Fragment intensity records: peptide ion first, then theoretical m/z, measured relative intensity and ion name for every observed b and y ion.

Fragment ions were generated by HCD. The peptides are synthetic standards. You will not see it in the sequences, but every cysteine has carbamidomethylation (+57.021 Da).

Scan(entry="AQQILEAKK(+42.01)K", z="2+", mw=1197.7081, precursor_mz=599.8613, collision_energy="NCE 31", peak_mz=np.array([147.1128, 200.1030, 317.2183, 328.1616, 379.7422, 436.2842, 441.2456, 445.3133, 500.3135, 516.3504, 554.3297, 564.3428, 645.3930, 683.3723, 754.4094, 758.4771, 871.5612, 999.6197, 1052.6099]), y=np.array([11, 85, 32, 82, 3, 4, 23, 19, 26, 42, 4, 8, 48, 4, 2, 100, 60, 56, 4]), assignment=["y1", "b2", "y2", "b3", "y6^2+", "y7^2+", "b4", "y3", "y8^2+", "y4", "b5", "y9^2+", "y5", "b6", "b7", "y6", "y7", "y8", "b9"])

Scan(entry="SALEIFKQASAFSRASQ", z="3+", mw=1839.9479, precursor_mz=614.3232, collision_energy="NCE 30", peak_mz=np.array([147.0764, 159.0764, 234.1084, 272.1605, 348.1772, 383.6957, 401.2031, 427.2118, 459.2582, 461.2467, 494.7767, 514.2871, 538.2928, 548.2787, 590.8071, 661.3555, 664.3413, 695.3471, 720.8834, 766.3842, 768.9121, 785.4046, 789.4505, 804.4307, 841.9467, 847.9467, 853.4163, 877.4652, 917.5091, 924.4534, 988.5462, 1052.5120, 1075.5782, 1146.6154, 1180.6069, 1327.6753]), y=np.array([18, 48, 7, 40, 16, 3, 43, 1, 9, 12, 4, 16, 4, 73, 33, 8, 46, 100, 55, 62, 7, 75, 7, 6, 42, 5, 61, 3, 13, 38, 11, 29, 3, 4, 6, 2]), assignment=["y1", "b2", "y2", "b3", "y6^2+", "y7^2+", "b4", "y8^2+", "b8^2+", "y4", "b9^2+", "b5", "b10^2+", "y5", "y11^2+", "b6", "y12^2+", "y6", "y13^2+", "y7", "b14^2+", "y14^2+", "b7", "b15^2+", "y15^2+", "b16^2+", "y8", "y16^2+", "b8", "y9", "b9", "y10", "b10", "b11", "y11", "y12"])

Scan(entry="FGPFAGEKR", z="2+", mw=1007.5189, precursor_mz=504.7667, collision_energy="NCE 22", peak_mz=np.array([175.1190, 205.0972, 302.1499, 303.2139, 402.7218, 431.2325, 449.2183, 489.2780, 520.2554, 560.3151, 706.3195, 707.3835, 804.4363, 834.4145, 861.4577]), y=np.array([4, 5, 2, 17, 100, 36, 2, 21, 7, 13, 9, 6, 7, 2, 3]), assignment=["y1", "b2", "b3", "y2", "y7^2+", "y8^2+", "b4", "y4", "b5", "y5", "b7", "y6", "y7", "b8", "y8"])

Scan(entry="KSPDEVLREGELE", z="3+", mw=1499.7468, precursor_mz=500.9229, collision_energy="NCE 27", peak_mz=np.array([148.0604, 216.1343, 261.1445, 428.2140, 463.2587, 527.7800, 556.2908, 557.2566, 620.8120, 656.3250, 677.3541, 732.3522, 845.4363, 1240.6168]), y=np.array([61, 6, 14, 3, 4, 2, 5, 7, 100, 4, 63, 3, 4, 2]), assignment=["y1", "b2", "y2", "b4", "b8^2+", "b9^2+", "b10^2+", "b5", "b11^2+", "b6", "b12^2+", "y6", "y7", "b11"])

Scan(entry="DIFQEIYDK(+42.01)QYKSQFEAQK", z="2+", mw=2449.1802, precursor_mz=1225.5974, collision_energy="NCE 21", peak_mz=np.array([275.1714, 346.2085, 475.2511, 622.3195, 633.2878, 746.3719, 837.4101, 909.4352, 965.5051, 973.9783, 1024.4622, 1038.0077, 1111.5419, 1128.5684, 1152.5446, 1168.0839, 1194.5677, 1256.6270, 1322.6263, 1426.7325, 1485.6897, 1541.7594, 1704.8228, 1817.9069]), y=np.array([43, 78, 54, 37, 68, 87, 100, 65, 17, 25, 65, 53, 97, 26, 20, 67, 51, 21, 23, 96, 59, 27, 62, 19]), assignment=["y2", "y3", "y4", "y5", "b5", "b6", "y7", "b7", "y8", "y15^2+", "b8", "y16^2+", "y17^2+", "y9", "b18^2+", "y18^2+", "b9", "y10", "b10", "y11", "b11", "y12", "y13", "y14"])

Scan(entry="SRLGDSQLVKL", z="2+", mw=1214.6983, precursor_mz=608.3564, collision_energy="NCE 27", peak_mz=np.array([132.1019, 260.1969, 359.2653, 372.6854, 429.2274, 472.3493, 478.7616, 529.2729, 542.8091, 687.4399, 744.3635, 857.4476, 956.5160, 972.5724, 1084.6110]), y=np.array([2, 41, 6, 5, 12, 1, 4, 14, 4, 9, 16, 38, 100, 2, 2]), assignment=["y1", "y2", "y3", "b7^2+", "b8^2+", "y4", "b9^2+", "b5", "b10^2+", "y6", "b7", "b8", "b9", "y9", "b10"])

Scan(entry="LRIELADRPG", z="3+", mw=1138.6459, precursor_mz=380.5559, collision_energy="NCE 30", peak_mz=np.array([173.0921, 256.6632, 258.1323, 270.1924, 329.1932, 383.2765, 444.2201, 512.3191, 513.7881, 515.2573, 625.4032, 628.3413, 757.3839]), y=np.array([15, 6, 1, 24, 30, 16, 70, 100, 7, 98, 22, 18, 2]), assignment=["y2", "b4^2+", "y5^2+", "b2", "y3", "b3", "y4", "b4", "y9^2+", "y5", "b5", "y6", "y7"])

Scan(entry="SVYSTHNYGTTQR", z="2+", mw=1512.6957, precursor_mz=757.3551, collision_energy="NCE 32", peak_mz=np.array([175.1190, 187.1077, 303.1775, 350.1711, 404.2252, 437.2031, 488.7334, 505.2729, 539.2573, 562.2944, 582.7733, 664.3049, 675.3097, 713.8391, 725.3577, 789.3526, 839.4006, 952.4159, 976.4595, 1009.4374, 1077.5072, 1164.5392, 1327.6025, 1339.5913]), y=np.array([14, 29, 6, 18, 10, 5, 52, 6, 27, 43, 40, 100, 10, 7, 51, 14, 98, 10, 79, 3, 37, 48, 29, 1]), assignment=["y1", "b2", "y2", "b3", "y3", "b4", "y8^2+", "y4", "y9^2+", "y5", "y10^2+", "y11^2+", "b6", "y12^2+", "y6", "b7", "y7", "b8", "y8", "b9", "y9", "y10", "y11", "b12"])

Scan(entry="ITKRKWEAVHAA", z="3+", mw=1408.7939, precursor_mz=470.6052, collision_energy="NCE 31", peak_mz=np.array([161.0921, 215.1390, 298.1510, 299.1532, 314.2187, 392.1928, 407.2583, 468.2565, 471.7796, 507.2982, 556.8324, 597.2991, 598.3384, 625.3618, 627.4301, 648.8622, 783.3784]), y=np.array([27, 7, 21, 3, 4, 5, 6, 7, 5, 6, 50, 4, 42, 70, 3, 100, 5]), assignment=["y2", "b2", "y3", "y6^2+", "b5^2+", "y7^2+", "b6^2+", "y5", "b7^2+", "b8^2+", "b9^2+", "y6", "y10^2+", "b10^2+", "b5", "y11^2+", "y7"])

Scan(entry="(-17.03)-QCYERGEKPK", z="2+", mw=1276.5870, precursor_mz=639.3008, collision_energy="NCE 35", peak_mz=np.array([147.1128, 244.1656, 272.0699, 357.7165, 372.2605, 435.1333, 558.3246, 564.1759, 566.2480, 714.4257, 720.2770, 777.2985, 906.3411, 1034.4360]), y=np.array([14, 80, 9, 3, 7, 5, 2, 2, 19, 2, 5, 2, 24, 100]), assignment=["y1", "y2", "b2", "y6^2+", "y3", "b3", "y5", "b4", "b9^2+", "y6", "b5", "b6", "b7", "b8"])

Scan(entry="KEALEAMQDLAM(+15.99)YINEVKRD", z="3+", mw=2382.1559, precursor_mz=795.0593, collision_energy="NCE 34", peak_mz=np.array([134.0448, 258.1448, 290.1459, 329.1819, 380.7010, 387.1967, 418.2408, 437.2431, 442.2660, 451.2260, 508.7395, 517.3093, 518.7747, 565.2816, 571.3086, 592.2924, 600.8001, 627.8110, 642.3457, 646.3519, 674.3178, 684.3530, 741.8665, 760.3948, 773.3862, 805.8958, 871.4160, 873.4789, 901.4448, 906.9346, 971.4559, 1016.4717, 1036.5422, 1063.5165, 1129.5558, 1183.5776, 1200.5929, 1254.6147]), y=np.array([3, 13, 24, 13, 9, 4, 20, 8, 14, 3, 22, 28, 9, 13, 19, 10, 9, 13, 30, 24, 6, 8, 3, 100, 23, 4, 3, 58, 8, 7, 7, 59, 53, 3, 11, 18, 14, 13]), assignment=["y1", "b2", "y2", "b3", "y6^2+", "b7^2+", "y3", "y7^2+", "b4", "b8^2+", "b9^2+", "y4", "y8^2+", "b10^2+", "b5", "y9^2+", "b11^2+", "y10^2+", "b6", "y5", "b12^2+", "y11^2+", "y12^2+", "y6", "b7", "y13^2+", "y14^2+", "y7", "b8", "y15^2+", "y16^2+", "b9", "y8", "y18^2+", "b10", "y9", "b11", "y10"])

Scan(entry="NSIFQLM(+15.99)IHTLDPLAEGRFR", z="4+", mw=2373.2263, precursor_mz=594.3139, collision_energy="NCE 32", peak_mz=np.array([175.1190, 202.0822, 268.1586, 315.1663, 471.2529, 473.2669, 508.9476, 530.7803, 535.3099, 557.9594, 587.3224, 595.6541, 637.8462, 638.3403, 664.3525, 687.3630, 706.3757, 725.0577, 735.3896, 754.0684, 762.9177, 836.4354, 892.9774, 945.5265, 948.9799, 957.0067, 1030.5409]), y=np.array([3, 24, 5, 17, 4, 100, 2, 3, 2, 8, 6, 23, 20, 24, 2, 52, 36, 10, 2, 2, 18, 14, 16, 18, 1, 4, 2]), assignment=["y1", "b2", "y4^2+", "b3", "y12^3+", "y8^2+", "y13^3+", "y9^2+", "y4", "y14^3+", "y10^2+", "y15^3+", "y11^2+", "y16^3+", "y5", "y17^3+", "y12^2+", "y18^3+", "y6", "y19^3+", "y13^2+", "y14^2+", "y15^2+", "y8", "b17^2+", "y16^2+", "y17^2+"])